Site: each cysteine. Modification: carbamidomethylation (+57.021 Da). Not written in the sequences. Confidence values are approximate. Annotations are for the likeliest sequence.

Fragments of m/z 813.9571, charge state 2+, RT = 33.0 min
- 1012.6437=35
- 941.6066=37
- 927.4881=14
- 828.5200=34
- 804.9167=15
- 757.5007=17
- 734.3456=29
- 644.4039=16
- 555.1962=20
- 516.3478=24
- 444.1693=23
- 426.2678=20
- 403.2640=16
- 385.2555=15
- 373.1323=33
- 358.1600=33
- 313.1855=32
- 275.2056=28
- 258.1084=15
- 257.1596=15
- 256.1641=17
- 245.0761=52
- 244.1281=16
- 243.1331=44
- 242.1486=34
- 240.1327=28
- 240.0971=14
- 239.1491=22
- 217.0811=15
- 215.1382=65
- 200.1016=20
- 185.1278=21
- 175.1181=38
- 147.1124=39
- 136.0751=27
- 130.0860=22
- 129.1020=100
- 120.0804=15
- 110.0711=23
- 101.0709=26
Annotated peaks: 101.0709 (Imm-Q); 129.1020 (y1-H2O); 130.0860 (y1-NH3); 147.1124 (y1); 215.1382 (a2); 243.1331 (b2); 256.1641 (int ALA); 275.2056 (y2); 313.1855 (int QAL); 358.1600 (b3); 373.1323 (int DEQ); 385.2555 (y3-H2O); 403.2640 (y3); 426.2678 (int LALQ); 444.1693 (int DEQA); 516.3478 (y4); 644.4039 (y5); 828.5200 (y7); 941.6066 (y8); 1012.6437 (y9)
Proposed peptide: IEDEQALALQLQKK, 99%
Calculated monoisotopic mass: 1625.8988 Da | Error: +0.5 ppm | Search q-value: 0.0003 | Protein match: Myosin-6 (Myh6, Q02566) | Position in protein: 1096-1109 | Taxon: Mus musculus

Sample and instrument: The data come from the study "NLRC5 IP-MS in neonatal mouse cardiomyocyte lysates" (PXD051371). The sample was sourced from Mus musculus. enzyme=trypsin. Spectra were acquired by HCD fragmentation; the instrument was Q Exactive HF.